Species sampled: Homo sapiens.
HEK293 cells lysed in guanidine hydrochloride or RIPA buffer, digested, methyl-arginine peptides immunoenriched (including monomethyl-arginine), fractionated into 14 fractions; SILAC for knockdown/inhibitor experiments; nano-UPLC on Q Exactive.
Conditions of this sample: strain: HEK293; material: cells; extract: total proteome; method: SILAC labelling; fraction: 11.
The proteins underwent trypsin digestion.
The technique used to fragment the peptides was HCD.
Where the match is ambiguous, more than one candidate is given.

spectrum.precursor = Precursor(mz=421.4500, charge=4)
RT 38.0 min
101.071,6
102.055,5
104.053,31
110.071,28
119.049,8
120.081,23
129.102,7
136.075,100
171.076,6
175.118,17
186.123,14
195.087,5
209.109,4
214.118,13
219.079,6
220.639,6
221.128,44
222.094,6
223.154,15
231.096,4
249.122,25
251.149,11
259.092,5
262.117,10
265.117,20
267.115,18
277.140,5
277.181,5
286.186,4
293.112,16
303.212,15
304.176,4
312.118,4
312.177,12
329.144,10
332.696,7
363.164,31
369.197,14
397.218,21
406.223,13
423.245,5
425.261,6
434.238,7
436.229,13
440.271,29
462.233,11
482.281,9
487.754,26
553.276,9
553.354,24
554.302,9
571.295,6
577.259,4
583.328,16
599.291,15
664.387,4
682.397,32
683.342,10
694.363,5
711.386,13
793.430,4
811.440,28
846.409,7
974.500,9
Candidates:
1) TFN[+0.9840]VDMYEEIHRK 60%
2) TFNVDMYEEIHRK with an M+1 precursor 35%
Deamidation and a 13C precursor both add about 1 Da.
Protein's organism: Homo sapiens; Neutral mass: 1681.771 Da
Fragment annotation, taking the likeliest candidate:
303.21  y2
440.27  y3
220.64  y3(2+)
553.35  y4
277.18  y4(2+)
682.40  y5
811.44  y6
406.22  y6(2+)
974.50  y7
487.75  y7(2+)
553.28  y8(2+)
249.12  b2
129.10  y1-18
286.19  y2-17
423.25  y3-17
664.39  y5-18
332.70  y5-18(2+)
793.43  y6-18
397.22  y6-18(2+)
221.13  a2
231.10  internal EE-28
259.09  internal EE
265.12  internal YE-28
293.11  internal YE
102.06  imm E
104.05  imm M
110.07  imm H
120.08  imm F
136.08  imm Y
Apparently also in the isolation window: HIANYISGIQTIGHR [z=4] - y1 175.12, b2 251.15, y2 312.18, y3 369.20, b4 436.23, y4 482.28, y5 583.33, b5 599.29, y6 711.39